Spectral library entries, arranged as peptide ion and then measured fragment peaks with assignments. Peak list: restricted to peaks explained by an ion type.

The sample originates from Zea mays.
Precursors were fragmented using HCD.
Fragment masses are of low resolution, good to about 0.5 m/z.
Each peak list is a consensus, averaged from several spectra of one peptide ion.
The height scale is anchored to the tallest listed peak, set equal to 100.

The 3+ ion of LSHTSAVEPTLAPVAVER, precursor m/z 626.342
175.3|11% (y(1)+)
336.0|25% (y(6)++)
338.3|4% (b(3)+)
403.4|5% (y(3)+)
439.3|5% (b(4)+)
474.4|20% (y(4)+)
512.6|4% (b(10)++)
573.5|12% (y(5)+)
579.4|9% (b(6)-H2O+)
597.4|10% (b(6)+)
670.6|100% (y(6)+)
678.5|6% (b(7)-H2O+)
696.5|17% (b(7)+)
741.6|31% (y(7)+)
807.5|7% (b(8)-H2O+)
825.5|28% (b(8)+)
854.6|15% (y(8)+)
955.7|6% (y(9)+)
1005.6|11% (b(10)-H2O+)
1023.6|6% (b(10)+)
1035.7|4% (y(10)-NH3+)
1052.7|7% (y(10)+)
ID confidence: very strong, 99%

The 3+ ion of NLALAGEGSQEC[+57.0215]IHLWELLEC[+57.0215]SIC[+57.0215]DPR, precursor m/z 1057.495
157.1|5% (y(1)-H2O+)
175.1|10% (y(1)+)
200.2|20% (a(2)+)
211.2|9% (b(2)-NH3+)
228.2|36% (b(2)+)
272.2|100% (y(2)+)
282.2|6% (b(3)-NH3+)
299.2|41% (b(3)+)
412.4|9% (b(4)+)
669.5|4% (b(7)+)
747.5|5% (y(6)+)
907.5|9% (y(7)+)
1036.5|12% (y(8)+)
1070.7|5% (b(11)+)
1149.6|7% (y(9)+)
1170.7|5% (y(18)-H2O++)
1251.9|14% (y(20)++)
1262.8|5% (y(10)+)
1344.9|18% (y(22)++)
1380.4|20% (y(23)++)
1391.8|7% (y(11)+)
1436.9|9% (y(24)++)
1577.9|12% (y(12)+)
1578.8|7% (y(12)+ iso1)
1690.9|5% (y(13)+)
ID confidence: very strong, 99%

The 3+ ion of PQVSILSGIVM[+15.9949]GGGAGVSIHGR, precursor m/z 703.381
175.1|21% (y(1)+)
226.2|61% (b(2)+)
232.2|29% (y(2)+)
325.2|31% (b(3)+)
369.3|24% (y(3)+)
412.3|13% (b(4)+)
482.4|15% (y(4)+)
484.4|16% (y(11)++)
557.7|26% (y(12)++)
569.4|39% (y(5)+)
607.5|20% (y(13)++)
638.5|24% (b(6)+)
639.4|13% (b(6)+ iso1)
725.5|54% (y(7)+ or b(7)+)
736.2|17% (y(16)++)
764.5|17% (b(8)-H2O+)
782.5|36% (b(8)+)
783.6|16% (b(8)+ iso1)
792.6|16% (y(17)++)
796.6|18% (y(8)+)
853.6|25% (y(9)+)
867.6|15% (a(9)+)
892.7|17% (y(19)++)
895.6|26% (b(9)+)
896.7|12% (b(9)+ iso1)
910.5|34% (y(10)+)
942.3|15% (y(20)++)
967.6|100% (y(11)+ or b(21)++)
994.6|51% (b(10)+)
995.5|13% (b(10)+ iso1)
1114.6|42% (y(12)+)
1115.6|20% (y(12)+ iso1)
1213.7|15% (y(13)+)
ID confidence: very strong, 99%